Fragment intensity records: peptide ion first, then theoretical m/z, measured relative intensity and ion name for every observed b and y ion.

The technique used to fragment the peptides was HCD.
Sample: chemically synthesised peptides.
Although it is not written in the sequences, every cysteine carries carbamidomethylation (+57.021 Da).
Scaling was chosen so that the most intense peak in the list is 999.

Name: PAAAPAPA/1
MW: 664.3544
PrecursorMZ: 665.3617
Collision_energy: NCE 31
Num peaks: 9
169.0972 250 b2
187.1077 150 y2
240.1343 559 b3
258.1448 50 y3
311.1714 999 b4
408.2242 509 b5
479.2613 749 b6
497.2718 210 y6
576.3140 30 b7

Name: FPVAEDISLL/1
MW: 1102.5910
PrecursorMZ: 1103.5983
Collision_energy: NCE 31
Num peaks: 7
245.1284 350 b2
344.1969 330 b3
415.2340 340 b4
544.2766 280 b5
659.3035 999 b6
772.3876 210 b7
859.4196 180 b8

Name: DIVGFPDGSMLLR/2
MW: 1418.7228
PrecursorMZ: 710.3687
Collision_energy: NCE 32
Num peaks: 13
175.1190 50 y1
229.1183 290 b2
288.2030 20 y2
328.1867 80 b3
385.2082 150 b4
444.7340 200 y8++
518.2682 50 y9++
676.3810 240 y6
791.4080 70 y7
888.4608 999 y8
1035.5292 80 y9
1092.5507 380 y10
1191.6190 90 y11

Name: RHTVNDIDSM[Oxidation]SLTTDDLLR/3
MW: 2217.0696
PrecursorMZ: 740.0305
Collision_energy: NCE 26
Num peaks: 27
175.1190 200 y1
294.1673 80 b2
362.1803 320 b6++
417.2218 100 y7++
418.7223 80 b7++
476.2358 220 b8++
494.2834 80 b4
516.3140 100 y4
519.7518 300 b9++
590.7975 80 y10++
593.2695 180 b10++
631.3409 160 y5
636.7855 380 b11++
693.3275 120 b12++
723.3533 220 b6
732.3887 340 y6
743.8514 120 b13++
833.4363 999 y7
836.4373 220 b7
946.5204 180 y8
951.4643 340 b8
1033.5524 480 y9
1038.4963 100 b9
1180.5878 100 y10
1185.5317 100 b10
1267.6199 120 y11
1382.6467 140 y12

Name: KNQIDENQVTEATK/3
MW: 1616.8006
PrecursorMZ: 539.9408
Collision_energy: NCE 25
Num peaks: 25
147.1128 30 y1
243.1452 10 b2
248.1605 50 y2
275.1476 50 y5++
300.1610 20 b5++
319.1976 70 y3
324.6818 30 y6++
364.6823 20 b6++
371.2037 70 b3
388.7111 30 y7++
421.7038 130 b7++
445.7325 40 y8++
448.2402 90 y4
484.2878 160 b4
485.7331 290 b8++
535.2673 50 b9++
549.2878 999 y5
567.7673 20 y10++
599.3148 170 b5
648.3563 599 y6
728.3574 180 b6
776.4149 100 y7
842.4003 110 b7
890.4578 30 y8
970.4589 210 b8

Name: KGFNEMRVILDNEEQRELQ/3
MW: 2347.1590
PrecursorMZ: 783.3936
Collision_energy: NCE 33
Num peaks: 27
147.0764 999 y1
186.1237 87 b2
260.1605 196 y2
333.1921 43 b3
432.2133 130 b7++
466.2276 87 y7++
481.7475 87 b8++
538.2895 196 b9++
545.3042 87 y4
576.2776 65 b5
594.8315 65 b10++
652.3450 326 b11++
673.3628 196 y5
709.3665 65 b12++
773.8878 130 b13++
802.4053 109 y6
838.4091 43 b14++
886.9516 196 y14++
931.4479 87 y7
951.4729 87 y15++
1008.4944 239 y16++
1045.4908 282 y8
1082.0286 282 y17++
1101.5522 65 b18++
1110.5393 825 y18++
1160.5178 109 y9
1273.6019 87 y10

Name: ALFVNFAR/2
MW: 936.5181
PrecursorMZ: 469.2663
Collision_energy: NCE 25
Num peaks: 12
175.1190 20 y1
185.1284 310 b2
246.1561 40 y2
332.1969 160 b3
377.2057 230 y6++
393.2245 70 y3
431.2653 20 b4
433.7478 30 y7++
507.2674 529 y4
606.3358 490 y5
753.4042 999 y6
866.4883 10 y7

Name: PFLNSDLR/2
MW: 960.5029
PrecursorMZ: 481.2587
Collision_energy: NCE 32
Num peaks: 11
175.1190 170 y1
245.1284 519 b2
288.2030 709 y2
358.2125 50 b3
403.2299 20 y3
472.2554 60 b4
490.2620 70 y4
604.3049 450 y5
674.3144 70 b6
717.3890 999 y6
864.4574 679 y7